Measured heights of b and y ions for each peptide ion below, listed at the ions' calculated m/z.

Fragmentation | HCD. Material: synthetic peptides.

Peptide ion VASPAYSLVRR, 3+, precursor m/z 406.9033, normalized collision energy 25
171.113 [18%] b2
175.119 [3%] y1
258.145 [3%] b3
315.706 [1%] y5^2+
397.238 [4%] y6^2+
430.288 [1%] y3
432.756 [10%] y7^2+
481.283 [47%] y8^2+
524.799 [100%] y9^2+
543.373 [1%] y4
560.317 [70%] y10^2+
630.405 [1%] y5
793.468 [1%] y6
864.505 [1%] y7

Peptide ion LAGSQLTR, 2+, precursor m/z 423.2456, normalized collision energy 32
175.119 [29%] y1
185.128 [17%] b2
389.251 [8%] y3
517.309 [6%] y4
604.341 [14%] y5
661.363 [100%] y6
732.400 [56%] y7

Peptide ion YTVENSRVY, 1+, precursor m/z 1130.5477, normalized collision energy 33
265.118 [17%] b2
281.150 [4%] y2
364.187 [3%] b3
437.251 [10%] y3
493.229 [17%] b4
524.283 [16%] y4
607.272 [10%] b5
638.326 [76%] y5
694.304 [11%] b6
767.368 [6%] y6
850.405 [100%] b7
866.437 [10%] y7
949.474 [40%] b8
967.484 [90%] y8

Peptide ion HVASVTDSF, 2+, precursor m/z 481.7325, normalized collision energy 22
166.086 [100%] y1
237.135 [4%] b2
253.118 [28%] y2
395.204 [4%] b4
399.193 [4%] b8^2+
469.193 [3%] y4
494.272 [12%] b5
595.320 [12%] b6
710.347 [45%] b7
797.379 [39%] b8

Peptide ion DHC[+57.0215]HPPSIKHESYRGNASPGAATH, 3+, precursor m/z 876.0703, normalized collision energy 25
156.077 [40%] y1
253.093 [13%] b2
257.124 [18%] y2
328.162 [6%] y3
413.124 [22%] b3
550.183 [38%] b4
553.273 [15%] y6
640.305 [2%] y7
644.805 [5%] y13^2+
647.235 [2%] b5
709.326 [3%] y14^2+
777.856 [3%] y15^2+
841.903 [4%] y16^2+
872.902 [2%] b14^2+
944.404 [3%] b8
990.488 [11%] y19^2+
993.953 [5%] b17^2+
1037.469 [13%] b18^2+
1039.014 [100%] y20^2+
1107.544 [20%] y21^2+
1150.025 [8%] b21^2+
1185.543 [19%] b22^2+
1187.559 [6%] y22^2+
1236.067 [23%] b23^2+

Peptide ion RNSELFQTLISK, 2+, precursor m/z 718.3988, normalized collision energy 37
147.113 [37%] y1
234.145 [100%] y2
271.151 [3%] b2
347.229 [26%] y3
374.193 [12%] b6^2+
438.222 [6%] b7^2+
460.313 [4%] y4
487.226 [26%] b4
488.746 [23%] b8^2+
561.361 [6%] y5
600.310 [77%] b5
747.378 [64%] b6
875.437 [36%] b7
976.485 [59%] b8
1089.569 [52%] b9
1202.653 [12%] b10
1289.685 [4%] b11

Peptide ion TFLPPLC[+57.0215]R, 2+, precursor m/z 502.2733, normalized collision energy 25
175.119 [2%] y1
249.123 [66%] b2
273.147 [1%] y4^2+
321.673 [70%] y5^2+
335.150 [1%] y2
362.207 [14%] b3
378.215 [16%] y6^2+
448.234 [1%] y3
451.749 [1%] y7^2+
459.260 [1%] b4
545.286 [13%] y4
642.339 [100%] y5
755.423 [22%] y6
902.492 [1%] y7

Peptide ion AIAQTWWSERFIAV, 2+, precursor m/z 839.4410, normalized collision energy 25
118.086 [4%] y1
185.128 [41%] b2
189.123 [30%] y2
256.166 [20%] b3
302.207 [6%] y3
384.224 [15%] b4
449.276 [5%] y4
485.272 [25%] b5
605.377 [16%] y5
615.307 [93%] b10^2+
671.351 [16%] b6
688.841 [100%] b11^2+
711.862 [4%] y11^2+
734.420 [10%] y6
745.383 [27%] b12^2+
747.380 [5%] y12^2+
780.902 [21%] b13^2+
821.452 [54%] y7
857.430 [10%] b7
944.462 [4%] b8
1007.531 [83%] y8
1073.505 [4%] b9
1193.610 [55%] y9
1229.606 [13%] b10
1294.658 [51%] y10
1376.675 [29%] b11
1422.716 [10%] y11
1489.759 [13%] b12
1493.754 [10%] y12

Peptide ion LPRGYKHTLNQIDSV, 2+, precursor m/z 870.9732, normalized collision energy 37
367.245 [26%] b3
477.269 [36%] b8^2+
533.811 [44%] b9^2+
587.330 [41%] b5
590.833 [67%] b10^2+
654.862 [100%] b11^2+
715.425 [91%] b6
768.918 [18%] b13^2+
852.484 [44%] b7
953.532 [22%] b8
1066.616 [29%] b9

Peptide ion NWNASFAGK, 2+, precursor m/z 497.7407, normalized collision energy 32
147.113 [11%] y1
204.134 [31%] y2
275.171 [33%] y3
301.130 [27%] b2
415.172 [7%] b3
422.240 [26%] y4
440.719 [1%] y8^2+
486.210 [2%] b4
509.272 [35%] y5
580.309 [46%] y6
694.352 [100%] y7
848.369 [1%] b8
880.431 [5%] y8

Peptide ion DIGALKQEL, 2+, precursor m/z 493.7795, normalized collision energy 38
132.102 [72%] y1
229.118 [100%] b2
261.145 [3%] y2
286.140 [94%] b3
357.177 [42%] b4
389.203 [25%] y3
470.261 [8%] b5
517.298 [80%] y4
630.382 [24%] y5
701.419 [4%] y6
726.414 [10%] b7
758.441 [33%] y7
855.457 [4%] b8

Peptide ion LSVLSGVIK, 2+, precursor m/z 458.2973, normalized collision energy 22
147.113 [10%] y1
201.123 [66%] b2
260.197 [7%] y2
300.192 [6%] b3
358.239 [16%] y7^2+
413.276 [5%] b4
416.287 [7%] y4
503.319 [37%] y5
616.403 [73%] y6
715.471 [100%] y7
802.503 [69%] y8

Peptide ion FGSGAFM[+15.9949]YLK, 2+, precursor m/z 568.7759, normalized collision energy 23
147.113 [58%] y1
205.097 [100%] b2
260.197 [13%] y2
292.129 [43%] b3
349.151 [7%] b4
394.704 [6%] y6^2+
420.188 [21%] b5
423.260 [11%] y3
466.731 [59%] y8^2+
495.242 [8%] y9^2+
570.296 [21%] y4
717.364 [61%] y5
788.401 [30%] y6
845.423 [47%] y7
932.455 [66%] y8
989.476 [47%] y9